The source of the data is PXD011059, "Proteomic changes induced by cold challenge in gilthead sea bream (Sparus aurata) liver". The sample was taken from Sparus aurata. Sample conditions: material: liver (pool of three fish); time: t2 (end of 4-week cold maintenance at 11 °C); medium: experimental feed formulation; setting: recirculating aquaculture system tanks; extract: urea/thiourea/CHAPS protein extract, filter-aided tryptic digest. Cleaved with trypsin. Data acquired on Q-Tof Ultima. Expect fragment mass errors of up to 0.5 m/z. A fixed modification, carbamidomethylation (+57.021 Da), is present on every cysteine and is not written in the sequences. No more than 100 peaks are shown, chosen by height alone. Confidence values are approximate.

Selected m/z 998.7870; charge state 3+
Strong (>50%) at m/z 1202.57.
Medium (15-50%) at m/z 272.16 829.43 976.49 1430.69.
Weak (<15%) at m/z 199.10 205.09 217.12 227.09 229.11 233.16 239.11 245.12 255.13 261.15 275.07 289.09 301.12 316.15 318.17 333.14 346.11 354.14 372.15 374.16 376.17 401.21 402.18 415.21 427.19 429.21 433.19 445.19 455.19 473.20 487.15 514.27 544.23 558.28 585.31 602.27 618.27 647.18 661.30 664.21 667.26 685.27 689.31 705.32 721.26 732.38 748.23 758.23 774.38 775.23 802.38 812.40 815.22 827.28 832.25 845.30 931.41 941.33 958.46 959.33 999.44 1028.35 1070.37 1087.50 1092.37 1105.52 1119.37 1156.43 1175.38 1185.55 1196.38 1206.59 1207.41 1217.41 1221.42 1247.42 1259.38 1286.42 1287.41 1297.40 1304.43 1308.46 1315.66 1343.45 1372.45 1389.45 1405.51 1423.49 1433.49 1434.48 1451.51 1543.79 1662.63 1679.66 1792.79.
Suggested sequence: AYHTPDCNCQGFIDLPEFPFALEPR
Estimated confidence: 0.99
Other possibilities: none found
Mods: only the fixed ones | Theoretical neutral mass: 2993.3476 Da | Precursor mass error: -2.8 ppm | Explained intensity: 70% | Observed mass: 2993.339 Da | Cleavage: one end was not made by the enzyme
What each peak is: 255.13 [y2-NH3], 272.16 [y2], 372.15 [b3], 401.21 [y3], 402.18 [y3 13C], 415.21 [y7²⁺], 455.19 [b4-H2O], 473.20 [b4], 514.27 [y4], 585.31 [y5], 667.26 [b6-H2O], 685.27 [b6], 732.38 [y6], 829.43 [y7], 845.30 [b7], 931.41 [a8], 941.33 [b8-H2O], 959.33 [b8], 976.49 [y8], 1105.52 [y9], 1119.37 [b9], 1202.57 [y10], 1247.42 [b10], 1286.42 [b11-H2O], 1304.43 [b11], 1315.66 [y11], 1430.69 [y12], 1451.51 [b12], 1543.79 [y13], 1662.63 [b14-NH3], 1679.66 [b14], 1792.79 [b15]